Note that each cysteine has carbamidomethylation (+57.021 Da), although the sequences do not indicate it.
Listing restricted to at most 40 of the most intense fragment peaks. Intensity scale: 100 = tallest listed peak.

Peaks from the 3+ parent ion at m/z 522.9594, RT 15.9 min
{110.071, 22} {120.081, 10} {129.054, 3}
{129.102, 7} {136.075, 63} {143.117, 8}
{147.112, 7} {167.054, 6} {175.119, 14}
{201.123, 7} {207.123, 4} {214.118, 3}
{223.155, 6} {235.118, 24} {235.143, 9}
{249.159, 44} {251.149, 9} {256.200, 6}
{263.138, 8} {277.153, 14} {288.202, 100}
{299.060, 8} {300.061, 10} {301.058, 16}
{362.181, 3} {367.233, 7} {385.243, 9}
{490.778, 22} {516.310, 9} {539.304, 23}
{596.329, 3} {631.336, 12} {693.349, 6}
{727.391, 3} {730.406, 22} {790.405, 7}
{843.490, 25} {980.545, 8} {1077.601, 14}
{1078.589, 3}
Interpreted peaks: {"110.071": "Imm-H", "136.075": "Imm-Y", "175.119": "y1", "207.123": "internal-PH-CO", "214.118": "internal-VN", "223.155": "internal-HI-CO", "235.118": "internal-PH", "235.143": "internal-YV-CO", "249.159": "a2", "251.149": "internal-HI", "263.138": "internal-YV", "277.153": "b2", "288.202": "y2", "490.778": "y8++", "516.310": "y4", "539.304": "y9++", "596.329": "y10++", "631.336": "y5", "727.391": "y12++", "730.406": "y6", "843.490": "y7", "980.545": "y8", "1077.601": "y9"}
Match: IYVNPHIVDIDIR - 99%
Modifications: none; Formula: C72H115N19O20; Calculated mass: 1565.8566 Da; Error: -0.1 ppm; Share of listed intensity explained: 79%; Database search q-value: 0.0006; Protein's organism: Dictyostelium discoideum; Precursor neutral mass: 1565.856 Da

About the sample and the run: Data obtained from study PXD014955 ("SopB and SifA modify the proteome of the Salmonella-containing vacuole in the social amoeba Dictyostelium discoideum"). Organisms in this study: Dictyostelium discoideum and Salmonella enterica subsp. enterica serovar Typhimurium str. 14028S. Experimental condition: fraction: gel slice 2. Protein digestion was performed with trypsin. The instrument in this experiment was Q Exactive; ions were fragmented by HCD.